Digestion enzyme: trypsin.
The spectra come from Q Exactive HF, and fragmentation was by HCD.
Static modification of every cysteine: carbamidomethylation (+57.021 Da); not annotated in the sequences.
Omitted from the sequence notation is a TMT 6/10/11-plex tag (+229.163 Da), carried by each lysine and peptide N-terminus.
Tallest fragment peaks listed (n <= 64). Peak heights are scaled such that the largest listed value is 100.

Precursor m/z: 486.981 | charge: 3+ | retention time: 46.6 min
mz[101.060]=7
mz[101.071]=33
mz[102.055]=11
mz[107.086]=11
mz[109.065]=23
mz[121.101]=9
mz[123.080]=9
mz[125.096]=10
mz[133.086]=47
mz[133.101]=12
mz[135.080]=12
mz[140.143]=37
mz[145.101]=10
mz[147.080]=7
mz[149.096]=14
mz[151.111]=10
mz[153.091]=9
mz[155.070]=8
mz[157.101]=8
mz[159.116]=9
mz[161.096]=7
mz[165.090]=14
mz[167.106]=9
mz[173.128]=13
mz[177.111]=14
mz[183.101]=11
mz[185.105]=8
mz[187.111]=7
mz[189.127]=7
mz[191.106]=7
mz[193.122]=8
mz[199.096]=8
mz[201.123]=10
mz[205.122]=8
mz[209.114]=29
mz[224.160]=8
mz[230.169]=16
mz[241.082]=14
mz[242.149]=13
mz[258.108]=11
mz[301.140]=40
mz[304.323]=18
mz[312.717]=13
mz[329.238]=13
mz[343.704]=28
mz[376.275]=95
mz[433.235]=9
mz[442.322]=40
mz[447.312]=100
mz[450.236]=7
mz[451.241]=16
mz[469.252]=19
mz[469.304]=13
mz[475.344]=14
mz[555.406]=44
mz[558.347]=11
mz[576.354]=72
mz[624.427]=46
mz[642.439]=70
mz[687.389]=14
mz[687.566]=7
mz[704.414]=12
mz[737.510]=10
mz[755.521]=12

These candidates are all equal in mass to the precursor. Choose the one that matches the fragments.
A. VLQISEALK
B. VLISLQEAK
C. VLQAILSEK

VLISLQEAK, listed as B.

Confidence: 0.99
Interpreted peaks: 101.071: Q immonium, 102.055: E immonium, 173.128: internal-IS-CO, 201.123: internal-IS, 224.160: y2++, 230.169: tag ion, 242.149: internal-LQ, 258.108: internal-QE, 329.238: b1, 343.704: y4-H2O++, 376.275: y1, 442.322: b2, 447.312: y2, 555.406: b3, 558.347: y3-H2O, 576.354: y3, 624.427: b4-H2O, 642.439: b4, 687.389: y4-NH3, 704.414: y4, 737.510: b5-H2O, 755.521: b5